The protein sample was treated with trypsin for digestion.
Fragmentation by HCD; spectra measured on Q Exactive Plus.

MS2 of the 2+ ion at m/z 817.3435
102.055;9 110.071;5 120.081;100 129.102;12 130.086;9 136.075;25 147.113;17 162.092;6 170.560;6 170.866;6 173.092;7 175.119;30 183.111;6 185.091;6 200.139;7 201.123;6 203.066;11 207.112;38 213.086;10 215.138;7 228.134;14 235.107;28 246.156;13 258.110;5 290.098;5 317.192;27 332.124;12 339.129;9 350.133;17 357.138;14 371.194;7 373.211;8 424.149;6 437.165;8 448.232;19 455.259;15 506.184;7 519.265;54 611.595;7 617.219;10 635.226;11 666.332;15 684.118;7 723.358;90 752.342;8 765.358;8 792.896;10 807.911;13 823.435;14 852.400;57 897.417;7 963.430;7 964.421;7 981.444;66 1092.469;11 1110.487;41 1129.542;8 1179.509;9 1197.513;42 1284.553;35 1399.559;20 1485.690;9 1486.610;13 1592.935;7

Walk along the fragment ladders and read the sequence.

Precursor record: m/z 817.3435 | charge 2+ | neutral mass 1632.672 Da.

The y ions, taken from the C-terminus, build up from water plus a proton (19.018):
y1 175.119: +156.101 = R
y2 246.156: +71.037 = A
y3 317.192: +71.036 = A
y4 448.232: +131.040 = M
y5 519.265: +71.033 = A
y6 666.332: +147.067 = F
y7 723.358: +57.026 = G
y8 852.400: +129.042 = E
y9 981.444: +129.044 = E
y10 1110.487: +129.043 = E
y11 1197.513: +87.026 = S
y12 1284.553: +87.040 = S
y14 1486.610: +202.057 = a gap that fits D + S (order open)
Step from the final y ion to the whole peptide (MH+): 147.07 = F

Series: b; read from: N-terminus; start: a proton (1.007):
b2 235.107: +234.100 = a gap that fits A + Y, or F + S, or H + P (order open)
b3 350.133: +115.026 = D
b4 437.165: +87.032 = S

The complement of y 1486.610 lies 87.03 from b 235.107: S

The peptide that matches is FSDSSEEEGFAMAAR, with a calculated mass of 1632.673 Da.

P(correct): 0.99
Annotated peaks: 102.06 = immonium E, 120.08 = immonium F, 175.12 = y1, 203.07 = int(SD), 207.11 = a2, 235.11 = b2, 246.16 = y2, 290.10 = int(SDS), 317.19 = y3, 332.12 = b3-H2O, 350.13 = b3, 437.17 = b4, 448.23 = y4, 506.18 = b5-H2O, 519.27 = y5, 635.23 = b6-H2O, 666.33 = y6, 723.36 = y7, 852.40 = y8, 963.43 = y9-H2O, 964.42 = y9-NH3, 981.44 = y9, 1092.47 = y10-H2O, 1110.49 = y10, 1179.51 = y11-H2O, 1197.51 = y11, 1284.55 = y12, 1399.56 = y13, 1486.61 = y14